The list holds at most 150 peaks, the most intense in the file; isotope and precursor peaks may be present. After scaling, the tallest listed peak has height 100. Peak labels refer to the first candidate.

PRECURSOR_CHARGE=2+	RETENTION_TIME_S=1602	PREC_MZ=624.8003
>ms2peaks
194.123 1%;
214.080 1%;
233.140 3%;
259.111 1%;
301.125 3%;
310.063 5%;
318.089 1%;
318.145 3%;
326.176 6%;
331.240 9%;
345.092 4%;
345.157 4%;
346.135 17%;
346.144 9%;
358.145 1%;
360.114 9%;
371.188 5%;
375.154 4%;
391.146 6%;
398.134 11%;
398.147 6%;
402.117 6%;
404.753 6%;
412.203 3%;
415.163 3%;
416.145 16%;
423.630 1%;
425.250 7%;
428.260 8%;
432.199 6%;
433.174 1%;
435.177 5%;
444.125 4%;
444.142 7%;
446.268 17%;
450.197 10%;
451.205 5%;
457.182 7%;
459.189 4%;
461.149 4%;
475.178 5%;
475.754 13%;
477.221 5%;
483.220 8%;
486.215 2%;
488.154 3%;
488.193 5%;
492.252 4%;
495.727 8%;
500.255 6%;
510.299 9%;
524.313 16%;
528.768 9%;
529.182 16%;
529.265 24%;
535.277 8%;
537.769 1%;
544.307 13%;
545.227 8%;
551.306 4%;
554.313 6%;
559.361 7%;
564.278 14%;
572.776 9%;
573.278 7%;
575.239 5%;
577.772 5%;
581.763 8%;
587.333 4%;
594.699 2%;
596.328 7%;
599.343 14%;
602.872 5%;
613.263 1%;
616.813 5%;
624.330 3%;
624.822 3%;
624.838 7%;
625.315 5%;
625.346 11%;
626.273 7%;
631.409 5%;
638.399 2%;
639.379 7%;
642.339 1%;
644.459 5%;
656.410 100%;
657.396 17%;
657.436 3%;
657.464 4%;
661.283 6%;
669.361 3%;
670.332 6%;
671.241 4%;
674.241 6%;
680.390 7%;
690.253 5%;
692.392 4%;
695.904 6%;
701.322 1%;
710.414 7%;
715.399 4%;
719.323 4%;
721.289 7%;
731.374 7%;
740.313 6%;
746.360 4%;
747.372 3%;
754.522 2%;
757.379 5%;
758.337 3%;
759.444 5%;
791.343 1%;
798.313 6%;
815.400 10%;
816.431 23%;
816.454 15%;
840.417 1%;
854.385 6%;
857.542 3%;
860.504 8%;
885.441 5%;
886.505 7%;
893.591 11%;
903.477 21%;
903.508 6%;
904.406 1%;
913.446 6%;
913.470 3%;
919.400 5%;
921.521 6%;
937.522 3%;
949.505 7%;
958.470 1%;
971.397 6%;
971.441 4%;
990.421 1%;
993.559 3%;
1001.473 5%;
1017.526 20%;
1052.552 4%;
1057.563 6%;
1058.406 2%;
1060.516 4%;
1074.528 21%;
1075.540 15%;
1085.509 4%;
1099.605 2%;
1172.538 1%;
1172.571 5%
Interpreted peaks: a4 = 318.15, int PID = 326.18, y3 = 331.24, b4 = 346.14, b5-H2O = 415.16, b5-NH3 = 416.15, y4-H2O = 428.26, b5 = 433.17, y4 = 446.27, y9-H2O++ = 500.26, int PIDAL = 510.30, y10-H2O++ = 528.77, y10-NH3++ = 529.27, y10++ = 537.77, y5 = 559.36, y11-NH3++ = 572.78, y11-NH3++ iso1 = 573.28, y6-H2O = 638.40, y6-NH3 = 639.38, y6 = 656.41, b7 = 690.25, y7 = 816.43, y8-H2O = 885.44, y8 = 903.48, b10-H2O = 971.40, y9 = 1017.53, y10 = 1074.53, y10 iso1 = 1075.54
Peptide: SSGNSC[Carbamidomethyl]PIDALK
Conf.: almost certain
Mods: carbamidomethylation on C6
Calculated monoisotopic mass: 1247.5816 Da
Matched intensity: 36%
Backbone bonds with an ion: 8 of 11
Species: Arabidopsis thaliana
Neutral mass: 1247.586 Da

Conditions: Sampled organism(s): Arabidopsis thaliana. Experimental condition: material: seedlings; time: 10 days; extract: anti-GFP immunoprecipitation. The digesting enzyme was trypsin. MS instrument: timsTOF Pro | fragmentation: CID.